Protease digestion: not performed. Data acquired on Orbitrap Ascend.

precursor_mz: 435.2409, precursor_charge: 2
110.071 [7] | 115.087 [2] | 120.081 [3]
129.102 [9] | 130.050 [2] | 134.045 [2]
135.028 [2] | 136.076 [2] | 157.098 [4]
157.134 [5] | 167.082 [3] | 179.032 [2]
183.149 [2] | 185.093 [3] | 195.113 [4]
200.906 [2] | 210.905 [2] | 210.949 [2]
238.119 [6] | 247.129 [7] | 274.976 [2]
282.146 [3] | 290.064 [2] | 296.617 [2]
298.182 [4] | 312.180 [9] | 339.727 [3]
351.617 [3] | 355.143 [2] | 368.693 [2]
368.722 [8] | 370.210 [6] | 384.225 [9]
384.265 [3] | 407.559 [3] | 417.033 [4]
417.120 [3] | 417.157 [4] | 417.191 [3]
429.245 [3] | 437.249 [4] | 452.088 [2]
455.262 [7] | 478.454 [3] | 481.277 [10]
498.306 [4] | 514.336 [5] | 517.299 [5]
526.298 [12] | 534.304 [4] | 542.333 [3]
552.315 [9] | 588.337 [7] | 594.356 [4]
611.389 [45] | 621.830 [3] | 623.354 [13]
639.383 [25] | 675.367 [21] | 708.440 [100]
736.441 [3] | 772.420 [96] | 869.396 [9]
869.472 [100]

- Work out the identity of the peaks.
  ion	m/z
y1	134.045
y2	247.129
y5	517.299
y6	588.337
y7	675.367
y8	772.420
b2	195.113
b3	282.146
b5	481.277
b6	552.315
b7	623.354
b7^2	312.180
b8	736.441
b8^2	368.722
b6-H2O	534.304
a8	708.440
precursor	869.472
int(PSAK)	384.225
int(PSAKA)	455.262
int(PSAKAA)	526.298

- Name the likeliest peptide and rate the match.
  PPSAKAAID, 99%

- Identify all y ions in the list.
  y1, y2, y5, y6, y7 and y8.